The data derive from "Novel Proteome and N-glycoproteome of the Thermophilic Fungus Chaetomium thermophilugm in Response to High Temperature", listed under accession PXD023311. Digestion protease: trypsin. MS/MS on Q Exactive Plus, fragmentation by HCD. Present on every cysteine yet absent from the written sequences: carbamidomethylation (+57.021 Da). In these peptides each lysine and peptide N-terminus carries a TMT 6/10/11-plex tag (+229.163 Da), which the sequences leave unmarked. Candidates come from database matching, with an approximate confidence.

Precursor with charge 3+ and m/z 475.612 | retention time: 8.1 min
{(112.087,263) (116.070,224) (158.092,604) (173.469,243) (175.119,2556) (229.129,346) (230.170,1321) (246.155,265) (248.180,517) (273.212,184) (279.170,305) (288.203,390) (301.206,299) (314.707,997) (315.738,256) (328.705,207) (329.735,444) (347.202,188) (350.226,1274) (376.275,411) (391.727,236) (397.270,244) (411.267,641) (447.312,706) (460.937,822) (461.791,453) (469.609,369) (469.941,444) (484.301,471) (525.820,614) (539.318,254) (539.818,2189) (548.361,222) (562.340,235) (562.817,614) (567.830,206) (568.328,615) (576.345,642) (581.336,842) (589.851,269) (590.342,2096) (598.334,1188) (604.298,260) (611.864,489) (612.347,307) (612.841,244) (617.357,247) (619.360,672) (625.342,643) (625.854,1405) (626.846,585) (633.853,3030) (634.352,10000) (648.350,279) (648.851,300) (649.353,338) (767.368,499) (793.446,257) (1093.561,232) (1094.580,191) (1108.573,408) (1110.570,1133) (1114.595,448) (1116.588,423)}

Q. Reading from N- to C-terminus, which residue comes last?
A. R (arginine).

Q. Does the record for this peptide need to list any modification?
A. Nope.

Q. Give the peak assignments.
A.
  175.119 y1 +R
  246.155 y2 +A
  347.202 y3 +T
  604.298 y5 +EQ
  767.368 y6 +Y
  562.817 y7^2 +K
  301.206 b1 +A
  329.735 b2^2 +K
  411.267 b3^2 +Y
  539.818 b5^2 +EQ
  590.342 b6^2 +T
  625.854 b7^2 +A
  158.092 y1-NH3
  229.129 y2-NH3
  581.336 b6-H2O^2
  273.212 a1
  469.609 prec-H2O^3
  469.941 prec-NH3^3
  112.087 immonium R-NH3
  230.170 whole tag

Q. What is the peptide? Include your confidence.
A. AKYEQTAR, probability 99%

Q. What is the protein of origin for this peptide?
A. Ubiquitin-conjugating enzyme E2-16 kDa (CTHT_0016670, G0S2B7, Chaetomium thermophilum), residues 132 to 139.

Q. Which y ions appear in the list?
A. y1, y2, y3, y5, y6 and y7.

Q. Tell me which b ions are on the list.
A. b1, b2, b3, b5, b6 and b7.

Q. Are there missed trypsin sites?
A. 1, namely after K2.